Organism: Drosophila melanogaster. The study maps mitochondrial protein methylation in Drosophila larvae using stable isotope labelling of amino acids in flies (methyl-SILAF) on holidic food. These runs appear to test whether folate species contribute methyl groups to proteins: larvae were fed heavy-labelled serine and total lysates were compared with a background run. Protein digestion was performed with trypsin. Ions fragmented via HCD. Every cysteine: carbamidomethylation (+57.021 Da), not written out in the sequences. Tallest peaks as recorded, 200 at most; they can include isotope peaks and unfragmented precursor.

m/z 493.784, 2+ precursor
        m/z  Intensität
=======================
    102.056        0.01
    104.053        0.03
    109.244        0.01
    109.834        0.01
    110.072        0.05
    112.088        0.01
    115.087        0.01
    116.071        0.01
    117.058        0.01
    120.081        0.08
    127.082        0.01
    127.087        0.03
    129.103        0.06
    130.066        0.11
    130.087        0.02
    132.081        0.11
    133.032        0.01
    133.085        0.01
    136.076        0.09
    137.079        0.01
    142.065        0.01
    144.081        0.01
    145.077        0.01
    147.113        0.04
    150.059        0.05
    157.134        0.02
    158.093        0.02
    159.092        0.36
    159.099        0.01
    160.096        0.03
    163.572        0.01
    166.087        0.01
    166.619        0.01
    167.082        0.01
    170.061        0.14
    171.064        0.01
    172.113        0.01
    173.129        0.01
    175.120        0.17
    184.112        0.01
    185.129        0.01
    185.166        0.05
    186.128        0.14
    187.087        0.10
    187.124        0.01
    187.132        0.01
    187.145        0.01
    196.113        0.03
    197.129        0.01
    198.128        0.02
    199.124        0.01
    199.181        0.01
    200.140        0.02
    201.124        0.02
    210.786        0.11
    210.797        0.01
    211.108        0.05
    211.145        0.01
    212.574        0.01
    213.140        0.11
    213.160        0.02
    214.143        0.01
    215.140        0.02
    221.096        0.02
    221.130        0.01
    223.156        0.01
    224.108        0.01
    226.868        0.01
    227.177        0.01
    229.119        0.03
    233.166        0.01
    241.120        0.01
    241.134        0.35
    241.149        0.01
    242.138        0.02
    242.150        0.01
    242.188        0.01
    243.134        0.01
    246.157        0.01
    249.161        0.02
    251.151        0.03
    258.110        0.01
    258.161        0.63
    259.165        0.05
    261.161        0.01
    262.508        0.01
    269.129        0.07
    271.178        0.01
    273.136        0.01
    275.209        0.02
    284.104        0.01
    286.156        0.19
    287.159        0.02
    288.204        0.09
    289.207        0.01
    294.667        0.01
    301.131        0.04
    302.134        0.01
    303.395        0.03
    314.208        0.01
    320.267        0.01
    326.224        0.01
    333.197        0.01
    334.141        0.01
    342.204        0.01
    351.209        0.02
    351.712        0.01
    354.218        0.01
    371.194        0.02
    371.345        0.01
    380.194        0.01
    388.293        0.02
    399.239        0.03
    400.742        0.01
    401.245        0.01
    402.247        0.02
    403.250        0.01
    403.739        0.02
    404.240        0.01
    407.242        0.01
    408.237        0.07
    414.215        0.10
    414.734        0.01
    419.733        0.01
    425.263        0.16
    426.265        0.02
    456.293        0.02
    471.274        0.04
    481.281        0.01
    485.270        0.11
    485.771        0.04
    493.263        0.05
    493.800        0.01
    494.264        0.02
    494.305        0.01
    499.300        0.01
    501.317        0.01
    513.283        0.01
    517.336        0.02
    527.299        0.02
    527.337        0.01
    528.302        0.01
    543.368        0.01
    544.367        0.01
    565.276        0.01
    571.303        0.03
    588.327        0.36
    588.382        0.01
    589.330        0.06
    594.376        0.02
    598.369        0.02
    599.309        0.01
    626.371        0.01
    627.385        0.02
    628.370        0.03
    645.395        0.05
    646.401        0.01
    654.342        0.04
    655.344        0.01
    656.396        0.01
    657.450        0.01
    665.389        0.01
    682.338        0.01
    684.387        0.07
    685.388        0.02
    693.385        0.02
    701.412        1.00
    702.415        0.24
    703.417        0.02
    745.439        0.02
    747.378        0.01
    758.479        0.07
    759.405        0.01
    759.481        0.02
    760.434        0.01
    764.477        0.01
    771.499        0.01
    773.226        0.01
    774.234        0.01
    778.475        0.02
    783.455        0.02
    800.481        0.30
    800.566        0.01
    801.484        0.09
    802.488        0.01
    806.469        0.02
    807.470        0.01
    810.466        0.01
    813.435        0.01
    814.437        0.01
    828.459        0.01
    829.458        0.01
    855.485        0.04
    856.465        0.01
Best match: WVLYHIR
Match probability: 99%
Mods: none; Calculated monoisotopic mass: 985.5498 Da; Bond coverage: 6 of 6; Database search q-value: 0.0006; Source protein: Cytochrome c oxidase subunit 8, isoform A (COX8, Q9VP19); Location: 56-62; Organism: Drosophila melanogaster; Precursor neutral mass: 985.553 Da
Fragment assignments: y1 (175.12), y2 (288.20), y3 (425.26), y4 (588.33), y4^2+ (294.67), y5 (701.41), y5^2+ (351.21), y6 (800.48), y6^2+ (400.74), b2 (286.16), b3 (399.24), y1-NH3 (158.09), y2-NH3 (271.18), y3-NH3 (408.24), y4-NH3 (571.30), y5-NH3 (684.39), y6-NH3 (783.46), a2 (258.16), parent-NH3^2+ (485.27), internal-VL-CO (185.17), internal-VL (213.16), internal-HI-CO (223.16), internal-HI (251.15), internal-YH-CO (273.14), internal-YH (301.13), internal-LYH (414.22), internal-VLYH (513.28), internal-LYHI (527.30), immonium H (110.07), immonium R-NH3 (112.09), immonium Y (136.08), immonium W (159.09), immonium Y isotope (137.08), y1-NH3 isotope (159.10), immonium W isotope (160.10), a2 isotope (259.17), b2 isotope (287.16), y2 isotope (289.21), internal-YH isotope (302.13), y5^2+ isotope (351.71), y3 isotope (426.27), parent-NH3^2+ isotope (485.77), internal-LYHI isotope (528.30), y4 isotope (589.33), y5-NH3 isotope (685.39), y5 isotope (702.42), y5 2nd isotope (703.42), y6 isotope (801.48), y6 2nd isotope (802.49)